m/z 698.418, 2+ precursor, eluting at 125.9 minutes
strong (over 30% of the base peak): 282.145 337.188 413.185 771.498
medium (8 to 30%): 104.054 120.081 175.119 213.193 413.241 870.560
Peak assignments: 104.05 (immonium M), 282.15 (b3), 413.19 (b4), 413.24 (int(PTTL)), 771.50 (y7), 870.56 (y8)
Top hit: [Gln->pyro-Glu]-QVAMLVPTTLLVK (confidence 0.90)
Elemental formula: C65H114N14O17S | Theoretical neutral mass: 1394.8207 Da | Cleavages seen: 4 of 12 | Observed mass: 1394.821 Da

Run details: Source species: Microbacterium sp. The sample: strain: HG3. Proteins were subjected to digestion with trypsin. MS used: Q Exactive HF.